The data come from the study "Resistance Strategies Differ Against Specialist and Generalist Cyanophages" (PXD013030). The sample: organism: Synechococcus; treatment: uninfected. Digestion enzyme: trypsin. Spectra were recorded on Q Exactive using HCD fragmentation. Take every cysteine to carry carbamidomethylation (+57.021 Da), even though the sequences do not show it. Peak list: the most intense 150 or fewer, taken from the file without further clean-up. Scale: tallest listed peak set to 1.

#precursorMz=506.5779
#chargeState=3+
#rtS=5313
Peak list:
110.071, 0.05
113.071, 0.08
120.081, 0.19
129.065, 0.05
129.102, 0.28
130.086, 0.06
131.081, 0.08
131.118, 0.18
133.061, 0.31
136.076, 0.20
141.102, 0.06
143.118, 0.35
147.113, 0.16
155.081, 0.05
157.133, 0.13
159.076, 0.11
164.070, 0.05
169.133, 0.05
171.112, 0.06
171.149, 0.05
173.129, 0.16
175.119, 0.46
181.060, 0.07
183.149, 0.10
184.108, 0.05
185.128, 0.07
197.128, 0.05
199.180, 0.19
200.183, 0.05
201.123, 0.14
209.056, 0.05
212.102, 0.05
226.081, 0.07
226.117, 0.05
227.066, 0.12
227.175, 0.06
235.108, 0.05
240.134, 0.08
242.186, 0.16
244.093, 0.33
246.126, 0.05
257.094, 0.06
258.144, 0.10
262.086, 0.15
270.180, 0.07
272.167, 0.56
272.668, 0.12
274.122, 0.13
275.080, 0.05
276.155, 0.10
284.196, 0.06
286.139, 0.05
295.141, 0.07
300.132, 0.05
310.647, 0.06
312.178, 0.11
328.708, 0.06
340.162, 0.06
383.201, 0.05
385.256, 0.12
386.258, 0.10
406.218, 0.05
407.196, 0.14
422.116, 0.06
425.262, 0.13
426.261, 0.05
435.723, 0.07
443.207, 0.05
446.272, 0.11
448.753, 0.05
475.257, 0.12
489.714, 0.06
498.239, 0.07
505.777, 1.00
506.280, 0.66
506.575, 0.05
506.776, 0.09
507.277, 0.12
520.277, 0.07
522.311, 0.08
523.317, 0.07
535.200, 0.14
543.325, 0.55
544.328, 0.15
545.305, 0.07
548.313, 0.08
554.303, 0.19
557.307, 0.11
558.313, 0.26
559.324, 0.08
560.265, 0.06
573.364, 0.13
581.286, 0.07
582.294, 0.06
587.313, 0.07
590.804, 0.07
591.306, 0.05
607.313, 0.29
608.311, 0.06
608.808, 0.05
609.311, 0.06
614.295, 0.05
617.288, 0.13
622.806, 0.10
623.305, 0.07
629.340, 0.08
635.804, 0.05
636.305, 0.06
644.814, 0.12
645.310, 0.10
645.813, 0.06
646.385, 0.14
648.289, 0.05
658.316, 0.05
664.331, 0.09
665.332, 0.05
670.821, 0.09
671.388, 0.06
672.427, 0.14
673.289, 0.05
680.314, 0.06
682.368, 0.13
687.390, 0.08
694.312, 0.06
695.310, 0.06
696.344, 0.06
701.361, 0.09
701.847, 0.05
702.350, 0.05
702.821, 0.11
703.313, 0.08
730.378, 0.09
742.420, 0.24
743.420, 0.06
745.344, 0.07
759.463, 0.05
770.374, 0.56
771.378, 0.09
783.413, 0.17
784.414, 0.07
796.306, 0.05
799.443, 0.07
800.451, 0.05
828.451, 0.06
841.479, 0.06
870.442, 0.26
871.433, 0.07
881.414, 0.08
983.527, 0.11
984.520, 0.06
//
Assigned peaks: imm(H) 110.071, y1 175.119, a2 246.126, b2 274.122, y2 312.178, y6-H2O++ 383.201, y3 425.262, y3 iso1 426.261, y7++ 435.723, p+++ 506.575, b4 535.200, y4 554.303, y10-CH4SO++ 590.804, y10-CH4SO++ iso1 591.306, y10-NH3++ 614.295, y10++ 622.806, y10++ iso1 623.305, b5 648.289, y11-CH4SO++ 670.821, y5 682.368, y11-NH3++ 694.312, y11++ 702.821, y6 783.413, y6 iso1 784.414, y7 870.442, y8 983.527
Suggested sequence: LCNM[Oxidation]ISTQELHR
Est. probability: 0.99
Modifications: oxidation on M4
Mass error: -0.5 ppm
Intensity explained: 16%
Bond coverage: 10 of 11
Measured neutral mass: 1516.712 Da
Probable co-eluting peptide: DQYSLMEK, 2+, precursor 507.23. Ions: y1 147.113, b2 244.093, y2 276.155, y3 407.196, y4 520.277, y5 607.313, y6 770.374